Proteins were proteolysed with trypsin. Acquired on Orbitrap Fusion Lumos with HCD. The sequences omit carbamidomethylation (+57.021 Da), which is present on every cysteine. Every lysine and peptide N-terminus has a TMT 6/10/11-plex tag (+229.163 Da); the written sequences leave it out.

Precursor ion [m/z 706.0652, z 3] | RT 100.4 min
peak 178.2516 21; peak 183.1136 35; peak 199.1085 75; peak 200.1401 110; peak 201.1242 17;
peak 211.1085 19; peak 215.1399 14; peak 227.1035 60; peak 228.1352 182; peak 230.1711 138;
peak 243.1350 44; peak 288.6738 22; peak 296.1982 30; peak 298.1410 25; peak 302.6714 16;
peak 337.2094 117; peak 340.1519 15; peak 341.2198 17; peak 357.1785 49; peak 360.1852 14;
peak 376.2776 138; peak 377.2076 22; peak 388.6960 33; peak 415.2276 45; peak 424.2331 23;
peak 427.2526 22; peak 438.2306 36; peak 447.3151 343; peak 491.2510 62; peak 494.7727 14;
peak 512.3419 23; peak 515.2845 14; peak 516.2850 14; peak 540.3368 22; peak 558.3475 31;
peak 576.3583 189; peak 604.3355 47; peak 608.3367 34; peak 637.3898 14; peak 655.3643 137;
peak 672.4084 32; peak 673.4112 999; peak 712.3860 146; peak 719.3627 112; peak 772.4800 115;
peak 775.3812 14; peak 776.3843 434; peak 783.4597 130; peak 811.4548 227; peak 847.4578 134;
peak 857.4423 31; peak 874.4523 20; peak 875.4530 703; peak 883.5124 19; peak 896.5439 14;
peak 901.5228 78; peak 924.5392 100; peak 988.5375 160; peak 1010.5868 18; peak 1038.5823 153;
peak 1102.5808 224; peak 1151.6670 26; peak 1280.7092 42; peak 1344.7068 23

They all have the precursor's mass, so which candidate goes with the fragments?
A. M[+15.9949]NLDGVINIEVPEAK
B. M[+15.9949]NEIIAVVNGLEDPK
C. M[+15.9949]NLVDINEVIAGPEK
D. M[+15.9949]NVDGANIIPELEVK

Answer A: M[+15.9949]NLDGVINIEVPEAK.

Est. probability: 99%
Fragment assignments: 376.2776 -> y1+; 447.3151 -> y2+; 576.3583 -> y3+; 673.4112 -> y4+; 337.2094 -> y4++; 772.4800 -> y5+; 901.5228 -> y6+; 377.2076 -> b1+; 491.2510 -> b2+; 604.3355 -> b3+; 719.3627 -> b4+; 776.3843 -> b5+; 875.4530 -> b6+; 988.5375 -> b7+; 1102.5808 -> b8+; 1344.7068 -> b10+; 558.3475 -> y3-H2O+; 883.5124 -> y6-H2O+; 427.2526 -> b2-CH4SO+; 540.3368 -> b3-CH4SO+; 655.3643 -> b4-CH4SO+; 712.3860 -> b5-CH4SO+; 811.4548 -> b6-CH4SO+; 857.4423 -> b6-H2O+; 924.5392 -> b7-CH4SO+; 1038.5823 -> b8-CH4SO+; 1151.6670 -> b9-CH4SO+; 1280.7092 -> b10-CH4SO+; 847.4578 -> a6+; 199.1085 -> int PE-CO; 200.1401 -> int NL-CO; 215.1399 -> int IE-CO; 227.1035 -> int PE; 228.1352 -> int NL; 243.1350 -> int IE; 298.1410 -> int PEA; 341.2198 -> int INI; 357.1785 -> int NIE; 230.1711 -> whole tag